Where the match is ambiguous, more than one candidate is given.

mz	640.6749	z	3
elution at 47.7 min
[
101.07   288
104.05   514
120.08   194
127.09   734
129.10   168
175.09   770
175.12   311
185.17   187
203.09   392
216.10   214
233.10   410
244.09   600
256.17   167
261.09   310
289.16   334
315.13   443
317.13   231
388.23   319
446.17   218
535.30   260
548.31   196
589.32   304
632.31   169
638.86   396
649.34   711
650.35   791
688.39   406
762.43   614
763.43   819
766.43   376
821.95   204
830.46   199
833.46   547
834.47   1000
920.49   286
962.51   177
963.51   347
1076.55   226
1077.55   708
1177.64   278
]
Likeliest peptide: MEQGVVVSGIAFDKNVAR
Confidence: high
Modifications: none | Theoretical neutral mass: 1918.9935 Da | Bond coverage: 8 of 17 | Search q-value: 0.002 | Precursor neutral mass: 1919.003 Da | Peptide ends: one end was not made by the enzyme | Residues whose order the peaks leave open: M1-E2, S8-I10, A11-A17
Assignments:
- 104.05: Imm-M
- 315.13: int EQG
- 233.10: a2
- 688.39: y13^2+
- 638.86: y12^2+
- 766.43: y15^2+
- 175.12: y1
- 261.09: b2
- 589.32: y11^2+
- 101.07: Imm-Q
- 920.49: y8
- 1177.64: y11
- 446.17: b4
- 821.95: y16-17^2+
- 830.46: y16^2+
- 120.08: Imm-F
- 256.17: int GVV

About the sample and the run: The material is from Cohnella sp. Conditions of this sample: strain: 56 VKM B-36720; genome: JAZDQE000000000; material: culture supernatant (secretome); extract: in-gel tryptic digest. Digest: trypsin. The instrument in this experiment was Q Exactive HF; ions were fragmented by HCD.